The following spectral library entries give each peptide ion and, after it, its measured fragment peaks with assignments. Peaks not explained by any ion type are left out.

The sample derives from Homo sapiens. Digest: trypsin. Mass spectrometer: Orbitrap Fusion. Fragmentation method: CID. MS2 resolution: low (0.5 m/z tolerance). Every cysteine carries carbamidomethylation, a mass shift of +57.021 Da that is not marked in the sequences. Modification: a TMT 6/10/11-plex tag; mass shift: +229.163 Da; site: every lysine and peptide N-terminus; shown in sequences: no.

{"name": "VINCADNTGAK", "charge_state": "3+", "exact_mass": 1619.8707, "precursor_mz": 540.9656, "mzs": [559.4, 376.3, 509.0, 504.3, 623.5, 579.0, 614.6, 447.4, 505.3, 351.5, 605.6, 787.4, 377.3, 556.5, 716.4], "intensities": [100, 59, 51, 46, 45, 34, 29, 20, 20, 17, 10, 9, 7, 6, 4], "label": ["b8++", "y1+", "b7++", "y3+", "b10++", "b9-H2O++", "b10-H2O++", "y2+", "y3+ iso1", "y5-H2O++", "y4+", "b5+", "y1+ iso1", "b3+", "b4+"]}
Conf.: 99%

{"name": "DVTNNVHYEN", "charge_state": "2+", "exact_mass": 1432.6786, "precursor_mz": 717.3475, "mzs": [651.4, 505.4, 872.5, 708.7, 587.0, 562.2, 1009.4, 773.4, 425.2, 659.3, 444.3, 345.2, 544.3, 563.2], "intensities": [100, 85, 80, 67, 62, 21, 20, 19, 5, 3, 3, 2, 2, 2], "label": ["b9++", "b7++", "b6+", "p-H2O++", "b8++", "y4+", "b7+", "b5+", "y3+", "b4+", "b2+", "b1+", "y4-H2O+", "y4+ iso1"]}
Conf.: 99%